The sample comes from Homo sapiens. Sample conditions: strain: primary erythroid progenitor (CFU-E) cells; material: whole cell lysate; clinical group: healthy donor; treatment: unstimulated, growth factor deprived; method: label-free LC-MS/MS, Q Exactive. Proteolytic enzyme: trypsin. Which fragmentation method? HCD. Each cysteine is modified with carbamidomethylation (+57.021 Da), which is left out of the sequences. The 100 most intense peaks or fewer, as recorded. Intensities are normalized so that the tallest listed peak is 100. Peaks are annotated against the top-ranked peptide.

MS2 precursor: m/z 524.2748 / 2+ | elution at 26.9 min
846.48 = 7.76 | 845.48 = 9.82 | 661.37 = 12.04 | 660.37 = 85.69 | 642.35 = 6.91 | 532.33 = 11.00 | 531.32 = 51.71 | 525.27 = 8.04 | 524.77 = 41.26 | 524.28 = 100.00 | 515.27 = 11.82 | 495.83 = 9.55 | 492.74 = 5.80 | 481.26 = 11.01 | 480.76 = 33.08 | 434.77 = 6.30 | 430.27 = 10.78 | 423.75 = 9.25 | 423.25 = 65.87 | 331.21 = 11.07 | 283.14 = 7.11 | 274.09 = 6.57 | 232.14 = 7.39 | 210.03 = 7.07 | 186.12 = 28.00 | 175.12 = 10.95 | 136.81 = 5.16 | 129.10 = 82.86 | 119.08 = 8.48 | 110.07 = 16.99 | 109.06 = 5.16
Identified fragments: 175.12: y1 | 232.14: y2 | 331.21: y3 | 430.27: y4 | 531.32: y5 | 660.37: y6 | 845.48: y8 | 423.25: y8²⁺ | 480.76: y9²⁺ | 642.35: y6-H2O | 515.27: parent-H2O²⁺ | 524.28: parent²⁺ | 186.12: internal GK | 423.75: y8²⁺ iso1 | 481.26: y9²⁺ iso1 | 524.77: parent²⁺ iso1 | 525.27: parent²⁺ iso2 | 532.33: y5 iso1 | 661.37: y6 iso1 | 846.48: y8 iso1
Matches:
* SN[Deamidated]GKETVVGR: 99%
Molecular formula: C42H74N14O17
Matched intensity: 77%
Cleavages seen: 8 of 9
Organism: Homo sapiens
Observed mass: 1046.535 Da
Residues whose order the peaks leave open: G3-K4